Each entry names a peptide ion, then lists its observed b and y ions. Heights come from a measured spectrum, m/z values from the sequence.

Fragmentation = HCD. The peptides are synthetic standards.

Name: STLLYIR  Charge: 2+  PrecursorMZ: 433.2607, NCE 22
1. 175.119[5] <y1>
2. 189.087[41] <b2>
3. 288.203[9] <y2>
4. 302.171[15] <b3>
5. 339.221[18] <y5²⁺>
6. 389.745[3] <y6²⁺>
7. 415.255[7] <b4>
8. 451.266[70] <y3>
9. 564.350[92] <y4>
10. 578.318[1] <b5>
11. 677.434[100] <y5>
12. 778.482[2] <y6>

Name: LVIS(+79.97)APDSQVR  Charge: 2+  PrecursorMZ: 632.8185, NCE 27
1. 175.119[9] <y1>
2. 213.160[54] <b2>
3. 274.187[2] <y2>
4. 326.244[6] <b3>
5. 351.182[8] <y6²⁺>
6. 489.278[12] <y4>
7. 526.742[20] <y9²⁺>
8. 564.279[2] <b5>
9. 576.276[5] <y10²⁺>
10. 604.305[8] <y5>
11. 701.358[100] <y6>
12. 772.395[21] <y7>
13. 939.393[33] <y8>
14. 1052.477[11] <y9>

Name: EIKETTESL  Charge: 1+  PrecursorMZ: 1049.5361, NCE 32
1. 219.134[8] <y2>
2. 243.134[5] <b2>
3. 371.229[24] <b3>
4. 500.271[100] <b4>
5. 601.319[39] <b5>
6. 702.367[18] <b6>
7. 807.409[54] <y7>
8. 831.409[25] <b7>
9. 918.441[21] <b8>
10. 920.494[10] <y8>

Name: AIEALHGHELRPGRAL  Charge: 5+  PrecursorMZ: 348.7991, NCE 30
1. 132.102[15] <y1>
2. 185.128[5] <b2>
3. 203.139[2] <y2>
4. 257.161[5] <y5²⁺>
5. 335.211[17] <y6²⁺>
6. 350.205[5] <y9³⁺>
7. 369.212[9] <y10³⁺>
8. 385.208[12] <b4>
9. 391.753[47] <y7²⁺>
10. 414.899[88] <y11³⁺>
11. 416.262[3] <y4>
12. 452.593[8] <y12³⁺>
13. 456.275[25] <y8²⁺>
14. 461.249[3] <b13³⁺>
15. 476.272[13] <y13³⁺>
16. 519.287[6] <y14³⁺>
17. 524.804[17] <y9²⁺>
18. 553.315[100] <y10²⁺>
19. 614.333[1] <b11²⁺>
20. 621.844[46] <y11²⁺>
21. 678.386[7] <y12²⁺>

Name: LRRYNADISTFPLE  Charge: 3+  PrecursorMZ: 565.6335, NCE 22
1. 148.060[21] <y1>
2. 261.145[1] <y2>
3. 358.197[22] <y3>
4. 445.236[2] <b7²⁺>
5. 505.266[2] <y4>
6. 545.294[1] <b9²⁺>
7. 595.817[9] <b10²⁺>
8. 669.352[100] <b11²⁺>
9. 774.420[38] <b13²⁺>

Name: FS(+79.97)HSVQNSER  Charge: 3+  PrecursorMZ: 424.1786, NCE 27
1. 175.119[15] <y1>
2. 196.100[2] <y3²⁺>
3. 253.122[1] <y4²⁺>
4. 270.086[3] <b4²⁺>
5. 304.162[14] <y2>
6. 317.151[4] <y5²⁺>
7. 319.620[3] <b5²⁺>
8. 383.650[3] <b6²⁺>
9. 391.194[45] <y3>
10. 440.671[1] <b7²⁺>
11. 452.133[1] <b3>
12. 505.237[100] <y4>
13. 539.165[6] <b4>
14. 562.230[2] <y9²⁺>
15. 633.295[25] <y5>
16. 638.233[3] <b5>
17. 732.363[2] <y6>
18. 766.292[2] <b6>
19. 819.396[3] <y7>

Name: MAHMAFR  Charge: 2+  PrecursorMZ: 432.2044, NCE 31
1. 175.119[13] <y1>
2. 203.085[4] <b2>
3. 322.187[4] <y2>
4. 331.166[100] <y5²⁺>
5. 340.144[24] <b3>
6. 366.684[22] <y6²⁺>
7. 393.224[37] <y3>
8. 471.184[1] <b4>
9. 524.265[92] <y4>
10. 661.324[32] <y5>
11. 732.361[22] <y6>

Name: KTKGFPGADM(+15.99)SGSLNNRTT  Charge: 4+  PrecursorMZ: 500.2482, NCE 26
1. 120.066[7] <y1>
2. 281.671[2] <b5²⁺>
3. 303.154[5] <y5²⁺>
4. 350.508[12] <b10³⁺>
5. 359.696[12] <y6²⁺>
6. 377.214[5] <y3>
7. 379.518[7] <b11³⁺>
8. 394.227[5] <b8²⁺>
9. 398.525[2] <b12³⁺>
10. 427.536[12] <b13³⁺>
11. 451.740[19] <b9²⁺>
12. 491.257[37] <y4>
13. 525.258[19] <b10²⁺>
14. 562.335[7] <b5>
15. 568.774[7] <b11²⁺>
16. 593.293[5] <b17³⁺>
17. 597.285[21] <b12²⁺>
18. 605.300[100] <y5>
19. 626.976[5] <b18³⁺>
20. 640.801[47] <b13²⁺>
21. 697.343[5] <b14²⁺>
22. 718.384[21] <y6>
23. 805.416[16] <y7>

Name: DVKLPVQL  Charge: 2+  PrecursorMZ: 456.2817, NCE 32
1. 132.102[36] <y1>
2. 215.103[8] <b2>
3. 260.160[13] <y2>
4. 277.171[6] <b5²⁺>
5. 343.198[12] <b3>
6. 456.282[100] <y4>
7. 553.334[32] <b5>
8. 652.403[44] <b6>
9. 697.461[15] <y6>
10. 780.461[4] <b7>

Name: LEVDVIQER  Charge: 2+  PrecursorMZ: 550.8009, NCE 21
1. 175.119[3] <y1>
2. 243.134[94] <b2>
3. 304.162[5] <y2>
4. 342.202[17] <b3>
5. 429.738[18] <y7²⁺>
6. 432.220[17] <y3>
7. 457.229[12] <b4>
8. 494.259[4] <y8²⁺>
9. 545.304[37] <y4>
10. 556.298[15] <b5>
11. 644.373[15] <y5>
12. 669.382[6] <b6>
13. 759.400[49] <y6>
14. 797.440[2] <b7>
15. 858.468[100] <y7>
16. 987.511[9] <y8>

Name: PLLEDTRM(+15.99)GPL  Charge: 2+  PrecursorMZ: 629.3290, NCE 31
1. 132.102[10] <y1>
2. 211.144[100] <b2>
3. 229.155[14] <y2>
4. 286.176[4] <y3>
5. 324.228[26] <b3>
6. 453.271[12] <b4>
7. 486.745[2] <b8²⁺>
8. 515.255[5] <b9²⁺>
9. 524.261[6] <y9²⁺>
10. 568.298[9] <b5>
11. 580.803[4] <y10²⁺>
12. 589.313[5] <y5>
13. 690.360[30] <y6>
14. 805.387[29] <y7>
15. 825.446[3] <b7>
16. 934.430[46] <y8>
17. 1029.503[10] <b9>
18. 1047.514[83] <y9>
19. 1160.598[20] <y10>

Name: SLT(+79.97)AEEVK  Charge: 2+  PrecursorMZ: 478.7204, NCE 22
1. 147.113[15] <y1>
2. 201.123[59] <b2>
3. 246.181[16] <y2>
4. 375.224[8] <y3>
5. 382.137[10] <b3>
6. 435.204[14] <y7²⁺>
7. 453.174[4] <b4>
8. 504.266[21] <y4>
9. 575.304[30] <y5>
10. 711.260[7] <b6>
11. 756.318[100] <y6>

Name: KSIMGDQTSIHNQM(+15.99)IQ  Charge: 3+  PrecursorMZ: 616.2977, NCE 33
1. 147.076[100] <y1>
2. 216.134[2] <b2>
3. 260.160[9] <y2>
4. 329.218[2] <b3>
5. 431.210[2] <b8²⁺>
6. 460.259[5] <b4>
7. 531.268[2] <b10²⁺>
8. 599.798[4] <b11²⁺>
9. 632.307[5] <b6>
10. 656.819[9] <b12²⁺>
11. 720.849[23] <b13²⁺>
12. 786.356[3] <y6>
13. 794.366[16] <b14²⁺>
14. 1061.530[2] <b10>

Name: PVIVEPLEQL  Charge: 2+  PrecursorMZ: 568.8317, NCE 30
1. 132.102[42] <y1>
2. 197.128[43] <b2>
3. 260.160[27] <y2>
4. 310.213[45] <b3>
5. 389.203[3] <y3>
6. 409.281[25] <b4>
7. 538.324[100] <b5>
8. 599.340[20] <y5>
9. 635.376[25] <b6>
10. 748.460[35] <b7>
11. 877.503[21] <b8>
12. 1005.562[7] <b9>